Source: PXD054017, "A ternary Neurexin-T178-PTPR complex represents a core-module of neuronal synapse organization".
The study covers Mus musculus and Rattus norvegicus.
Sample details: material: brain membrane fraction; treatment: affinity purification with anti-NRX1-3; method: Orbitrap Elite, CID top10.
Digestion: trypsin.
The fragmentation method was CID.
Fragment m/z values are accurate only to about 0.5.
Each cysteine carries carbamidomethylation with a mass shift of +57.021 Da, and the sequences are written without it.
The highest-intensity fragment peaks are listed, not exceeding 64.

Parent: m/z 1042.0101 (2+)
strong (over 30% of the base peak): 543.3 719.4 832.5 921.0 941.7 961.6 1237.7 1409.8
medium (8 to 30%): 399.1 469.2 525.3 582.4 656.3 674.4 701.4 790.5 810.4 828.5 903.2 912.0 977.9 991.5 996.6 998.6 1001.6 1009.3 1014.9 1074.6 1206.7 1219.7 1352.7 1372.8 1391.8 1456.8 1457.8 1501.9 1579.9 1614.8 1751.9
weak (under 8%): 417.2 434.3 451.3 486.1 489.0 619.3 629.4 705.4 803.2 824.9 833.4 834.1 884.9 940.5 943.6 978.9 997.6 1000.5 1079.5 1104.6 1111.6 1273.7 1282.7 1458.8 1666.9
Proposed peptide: (+27.99)-VDSSSGLGDYLELHIHQGK - 80%
Annotated peaks: 469.2 = y4 | 582.4 = y5 | 719.4 = y6 | 832.5 = y7 | 961.6 = y8 | 1074.6 = y9 | 1237.7 = y10 | 619.3 = y10^2+ | 1352.7 = y11 | 1409.8 = y12 | 705.4 = y12^2+ | 1579.9 = y14 | 790.5 = y14^2+ | 1666.9 = y15 | 834.1 = y15^2+ | 921.0 = y17^2+ | 417.2 = b4 | 674.4 = b7 | 1501.9 = b14 | 1614.8 = b15 | 1751.9 = b16 | 940.5 = b17^2+ | 451.3 = y4-18 | 701.4 = y6-18 | 943.6 = y8-18 | 1219.7 = y10-18 | 1391.8 = y12-18 | 824.9 = y15-18^2+ | 912.0 = y17-18^2+ | 399.1 = b4-18 | 486.1 = b5-18 | 543.3 = b6-18 | 656.3 = b7-18 | 991.5 = b10-18 | 1104.6 = b11-18 | 833.4 = y7 13C